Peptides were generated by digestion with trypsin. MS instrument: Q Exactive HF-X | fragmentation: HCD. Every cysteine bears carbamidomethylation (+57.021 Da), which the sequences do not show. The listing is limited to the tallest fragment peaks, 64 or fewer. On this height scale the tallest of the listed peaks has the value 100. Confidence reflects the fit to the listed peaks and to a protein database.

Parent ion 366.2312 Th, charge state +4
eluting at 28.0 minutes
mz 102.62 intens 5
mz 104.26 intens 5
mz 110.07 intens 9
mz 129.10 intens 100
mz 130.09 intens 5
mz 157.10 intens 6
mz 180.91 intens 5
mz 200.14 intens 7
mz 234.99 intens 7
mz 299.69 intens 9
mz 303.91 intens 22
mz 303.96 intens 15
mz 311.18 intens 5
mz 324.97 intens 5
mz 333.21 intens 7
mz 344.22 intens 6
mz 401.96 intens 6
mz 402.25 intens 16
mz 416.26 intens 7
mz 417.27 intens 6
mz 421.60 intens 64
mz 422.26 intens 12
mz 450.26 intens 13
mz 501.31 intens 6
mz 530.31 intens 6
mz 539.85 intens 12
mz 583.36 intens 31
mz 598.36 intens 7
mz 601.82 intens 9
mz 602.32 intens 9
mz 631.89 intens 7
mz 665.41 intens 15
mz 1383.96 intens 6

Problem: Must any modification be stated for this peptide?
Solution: No, none.

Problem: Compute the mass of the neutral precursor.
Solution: Taking the proton mass 1.00728 off the m/z and then multiplying by 4 gives 1460.896 Da.

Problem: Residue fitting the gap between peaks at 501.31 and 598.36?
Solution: The separation is 97.05, consistent with proline (P) at residue mass 97.05.

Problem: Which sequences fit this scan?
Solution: AKPSVRPKPVLNR (0.99)

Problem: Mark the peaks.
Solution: 200.14 [b2]; 299.69 [y5(2+)]; 402.25 [y3]; 421.60 [y11(3+)]; 501.31 [y4]; 539.85 [y9(2+)]; 583.36 [y10(2+)]; 598.36 [y5]; 631.89 [y11(2+)]; 665.41 [int(PSVRPK)]

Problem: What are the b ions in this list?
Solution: b2.